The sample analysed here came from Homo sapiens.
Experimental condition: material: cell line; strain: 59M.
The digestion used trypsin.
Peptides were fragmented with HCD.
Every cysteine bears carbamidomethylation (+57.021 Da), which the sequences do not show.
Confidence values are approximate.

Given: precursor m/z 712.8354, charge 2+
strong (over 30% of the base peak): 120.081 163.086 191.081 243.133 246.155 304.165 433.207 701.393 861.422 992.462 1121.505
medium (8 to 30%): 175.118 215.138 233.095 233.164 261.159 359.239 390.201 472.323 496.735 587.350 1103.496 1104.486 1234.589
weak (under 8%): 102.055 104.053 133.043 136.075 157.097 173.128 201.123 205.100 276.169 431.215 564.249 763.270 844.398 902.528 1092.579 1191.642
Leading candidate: (+43.01)-FLEMCNDLLAR
Confidence: 0.99
PTMs: carbamylation on the N-terminus
Elemental formula: C60H97N17O19S2
Calculated mass: 1423.6588 Da
Precursor error: -1.8 ppm
Share of listed intensity explained: 86%
Backbone bonds with an ion: 10 of 10
Protein: Heat shock 70 kDa protein 4 (HSPA4, P34932)
Organism: Homo sapiens
Precursor neutral mass: 1423.656 Da
Ion assignments: E immonium = 102.055 | M immonium = 104.053 | F immonium = 120.081 | C(cam) immonium = 133.043 | a1 = 163.086 | y1 = 175.118 | b1 = 191.081 | internal LE-CO = 215.138 | internal LE = 243.133 | y2 = 246.155 | a2 = 276.169 | b2 = 304.165 | y3 = 359.239 | y7^2+ = 431.215 | b3 = 433.207 | y4 = 472.323 | y8^2+ = 496.735 | b4 = 564.249 | y5 = 587.350 | y6 = 701.393 | y7-NH3 = 844.398 | y7 = 861.422 | y8 = 992.462 | y9-H2O = 1103.496 | y9-NH3 = 1104.486 | y9 = 1121.505 | y10 = 1234.589